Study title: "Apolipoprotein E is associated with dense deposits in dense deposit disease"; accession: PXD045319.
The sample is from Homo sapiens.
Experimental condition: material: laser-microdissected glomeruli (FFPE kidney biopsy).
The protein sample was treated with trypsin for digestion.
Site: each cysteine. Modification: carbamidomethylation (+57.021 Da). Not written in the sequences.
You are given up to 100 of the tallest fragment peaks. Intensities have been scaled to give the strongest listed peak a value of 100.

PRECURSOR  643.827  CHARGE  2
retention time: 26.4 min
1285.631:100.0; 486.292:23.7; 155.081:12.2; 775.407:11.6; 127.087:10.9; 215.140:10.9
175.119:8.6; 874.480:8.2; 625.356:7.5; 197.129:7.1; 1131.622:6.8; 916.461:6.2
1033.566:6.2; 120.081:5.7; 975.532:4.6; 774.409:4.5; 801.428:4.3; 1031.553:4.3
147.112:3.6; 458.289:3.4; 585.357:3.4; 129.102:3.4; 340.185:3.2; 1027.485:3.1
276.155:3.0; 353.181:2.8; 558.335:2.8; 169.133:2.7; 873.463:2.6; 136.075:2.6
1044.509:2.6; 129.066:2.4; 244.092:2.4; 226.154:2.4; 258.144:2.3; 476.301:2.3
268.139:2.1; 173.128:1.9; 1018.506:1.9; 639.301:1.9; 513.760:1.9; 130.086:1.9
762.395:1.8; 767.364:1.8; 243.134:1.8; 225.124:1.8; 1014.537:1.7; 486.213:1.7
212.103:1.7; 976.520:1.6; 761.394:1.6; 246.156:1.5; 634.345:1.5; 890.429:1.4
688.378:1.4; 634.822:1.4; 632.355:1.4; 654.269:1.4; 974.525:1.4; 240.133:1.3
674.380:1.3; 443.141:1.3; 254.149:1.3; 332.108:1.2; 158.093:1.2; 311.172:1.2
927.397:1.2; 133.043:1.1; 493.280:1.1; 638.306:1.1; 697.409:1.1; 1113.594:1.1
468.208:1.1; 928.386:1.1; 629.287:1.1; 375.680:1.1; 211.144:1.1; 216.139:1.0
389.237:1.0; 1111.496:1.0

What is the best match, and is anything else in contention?
EIQDSQ(deam)VPLEK [98%]

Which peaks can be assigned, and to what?
129.102: y1-H2O
130.086: y1-NH3
147.112: y1
215.140: a2
225.124: b2-H2O
243.134: b2
258.144: y2-H2O
276.155: y2
332.108: int. DSQ(deam)
340.185: int. PLE
353.181: b3-H2O
389.237: y3
468.208: b4-H2O
486.213: b4
486.292: y4
513.760: y9-H2O 2+
585.357: y5
634.822: prec-H2O 2+
801.428: y7
916.461: y8
1027.485: y9-NH3
1044.509: y9

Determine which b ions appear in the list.
b2 and b4.